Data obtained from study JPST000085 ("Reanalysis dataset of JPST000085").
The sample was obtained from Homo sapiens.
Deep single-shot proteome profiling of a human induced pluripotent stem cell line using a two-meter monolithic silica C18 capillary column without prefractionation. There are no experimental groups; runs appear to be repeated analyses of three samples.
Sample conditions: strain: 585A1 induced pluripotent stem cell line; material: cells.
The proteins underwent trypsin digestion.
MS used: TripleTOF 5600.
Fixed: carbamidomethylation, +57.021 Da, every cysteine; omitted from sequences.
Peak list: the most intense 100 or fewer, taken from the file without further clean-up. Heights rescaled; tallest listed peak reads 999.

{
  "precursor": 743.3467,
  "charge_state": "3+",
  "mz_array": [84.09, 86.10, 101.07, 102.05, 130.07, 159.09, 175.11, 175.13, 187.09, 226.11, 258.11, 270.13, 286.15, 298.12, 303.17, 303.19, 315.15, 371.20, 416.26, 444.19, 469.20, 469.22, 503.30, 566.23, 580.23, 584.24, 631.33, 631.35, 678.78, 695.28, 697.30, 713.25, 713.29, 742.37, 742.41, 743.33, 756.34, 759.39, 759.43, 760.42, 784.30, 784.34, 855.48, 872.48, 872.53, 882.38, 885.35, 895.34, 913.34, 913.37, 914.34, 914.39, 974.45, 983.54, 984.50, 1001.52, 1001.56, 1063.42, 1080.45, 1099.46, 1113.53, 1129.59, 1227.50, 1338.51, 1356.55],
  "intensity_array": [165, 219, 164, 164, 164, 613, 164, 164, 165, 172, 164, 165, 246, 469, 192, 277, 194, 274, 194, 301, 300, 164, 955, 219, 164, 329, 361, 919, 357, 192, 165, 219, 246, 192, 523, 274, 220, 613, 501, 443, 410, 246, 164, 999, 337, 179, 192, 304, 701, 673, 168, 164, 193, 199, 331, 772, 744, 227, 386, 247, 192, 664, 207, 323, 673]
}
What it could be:
1. (pyro)-QNKDDEAEWQELQQSIQR [0.99]
PTMs: cyclisation to pyroglutamate on the N-terminus; Chemical formula: C93H142N28O36; Calculated mass: 2227.0142 Da; Intensity explained: 48%; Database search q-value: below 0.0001; Neutral mass: 2227.018 Da; Order not shown by the fragments: Q1-D4, E6-A7, L12-Q13, Q17-R18
Identified fragments: y7 = 872.48, y4 = 503.30, y5 = 631.35, y8 = 1001.52, b8 = 913.34, b11 = 1356.55, y9 = 1129.59, imm W = 159.09, b7 = 784.30, y8-NH3 = 984.50, b5 = 584.24, b11-H2O = 1338.51, b8-H2O = 895.34, b4 = 469.20, y2-NH3 = 286.15, b5-H2O = 566.23, b10 = 1227.50, y8-H2O = 983.54, y3 = 416.26, y2 = 303.17, b6-H2O = 695.28, a8 = 885.35, b8+i = 914.34, imm E = 102.05, y7-NH3 = 855.48